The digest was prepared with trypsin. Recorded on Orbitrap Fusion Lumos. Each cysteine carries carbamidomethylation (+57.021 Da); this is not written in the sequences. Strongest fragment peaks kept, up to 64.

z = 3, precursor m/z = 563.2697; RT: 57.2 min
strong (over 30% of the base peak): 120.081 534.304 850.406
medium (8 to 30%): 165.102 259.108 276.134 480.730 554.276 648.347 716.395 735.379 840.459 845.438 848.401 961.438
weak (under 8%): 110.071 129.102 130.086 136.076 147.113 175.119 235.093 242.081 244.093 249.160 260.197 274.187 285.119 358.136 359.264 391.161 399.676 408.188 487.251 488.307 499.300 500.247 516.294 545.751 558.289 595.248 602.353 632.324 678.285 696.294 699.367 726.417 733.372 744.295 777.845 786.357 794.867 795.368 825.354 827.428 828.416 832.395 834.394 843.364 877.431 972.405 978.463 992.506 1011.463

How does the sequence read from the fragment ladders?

With m/z 563.2697 and charge 3+, the precursor has a neutral mass of 1686.787 Da.

Reading from the C-terminal end, the y series starts at water plus a proton (19.018):
y1 147.113: +128.095 = K
y2 260.197: +113.084 = L/I
y3 359.264: +99.067 = V
y4 488.307: +129.043 = E
y5 602.353: +114.046 = N
y6 716.395: +114.042 = N
y7 845.438: +129.043 = E
y8 992.506: +147.068 = F
Gap between the last y ion and the whole peptide (MH+): 695.29 = an open gap

The b series is read from the N-terminus and starts from a proton (1.007):
b? 595.248: +594.241 = an open gap
b? 696.294: +101.046 = T
b? 843.364: +147.070 = F
b? 972.405: +129.041 = E

What the steps support is (594.241 Da)TFENNEVLK; they leave the rest open. Mass does not tell L from I, so L stands for either.

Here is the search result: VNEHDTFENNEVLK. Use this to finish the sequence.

Gap 594.241 -> VNEHD (594.240)
Peptide mass: 1686.785 Da (calculated).

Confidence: 0.99
Fragment annotation:
147.11 → y1
260.20 → y2
359.26 → y3
488.31 → y4
602.35 → y5
716.40 → y6
845.44 → y7
992.51 → y8
794.87 → y13++
595.25 → b5
696.29 → b6
843.36 → b7
972.41 → b8
129.10 → y1-H2O
130.09 → y1-NH3
699.37 → y6-NH3
827.43 → y7-H2O
828.42 → y7-NH3
786.36 → y13-NH3++
678.29 → b6-H2O
825.35 → b7-H2O
358.14 → int(ENN)
391.16 → int(FEN)
110.07 → imm H
120.08 → imm F
795.37 → y13++ iso1